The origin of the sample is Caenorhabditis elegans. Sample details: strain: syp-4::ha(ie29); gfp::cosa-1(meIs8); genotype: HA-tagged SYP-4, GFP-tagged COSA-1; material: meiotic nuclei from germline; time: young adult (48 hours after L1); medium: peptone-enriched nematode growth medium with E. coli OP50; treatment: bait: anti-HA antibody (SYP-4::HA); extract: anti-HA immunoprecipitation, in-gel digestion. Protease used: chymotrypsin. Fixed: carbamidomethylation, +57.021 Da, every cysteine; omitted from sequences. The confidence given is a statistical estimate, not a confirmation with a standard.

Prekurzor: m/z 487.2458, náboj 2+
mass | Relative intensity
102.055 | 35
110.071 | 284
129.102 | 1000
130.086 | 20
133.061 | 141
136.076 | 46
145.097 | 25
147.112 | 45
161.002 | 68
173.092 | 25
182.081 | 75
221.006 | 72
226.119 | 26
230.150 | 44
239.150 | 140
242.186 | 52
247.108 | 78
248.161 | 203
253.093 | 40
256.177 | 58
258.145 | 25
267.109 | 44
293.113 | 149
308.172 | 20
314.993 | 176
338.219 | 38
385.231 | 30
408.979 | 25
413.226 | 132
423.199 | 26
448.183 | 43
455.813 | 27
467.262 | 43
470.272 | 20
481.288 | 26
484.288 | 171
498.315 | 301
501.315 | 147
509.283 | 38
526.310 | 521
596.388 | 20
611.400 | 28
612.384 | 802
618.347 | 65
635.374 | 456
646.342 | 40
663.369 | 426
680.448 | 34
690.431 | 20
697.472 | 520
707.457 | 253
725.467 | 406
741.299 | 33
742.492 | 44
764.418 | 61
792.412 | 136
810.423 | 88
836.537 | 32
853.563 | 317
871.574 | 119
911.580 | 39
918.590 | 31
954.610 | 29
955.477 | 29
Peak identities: 102.055 = imm. E, 110.071 = imm. H, 136.076 = imm. Y, 182.081 = y1+, 293.113 = y2-H2O+, 385.231 = a3+, 413.226 = b3+, 448.183 = y3+, 498.315 = a4+, 509.283 = b4-NH3+, 526.310 = b4+, 635.374 = a5+, 646.342 = b5-NH3+, 663.369 = b5+, 764.418 = a6+, 792.412 = b6+
Best hit: RQQLHEY, probability 0.85
Molecular formula: C42H64N14O13
Theoretical neutral mass: 972.4777 Da
Explained intensity: 33%
Backbone bonds with an ion: 4 of 6
From protein: Nucleolar protein 56 (nol-56, Q21276)
Protein positions: 284-290
Species: Caenorhabditis elegans
Observed mass: 972.477 Da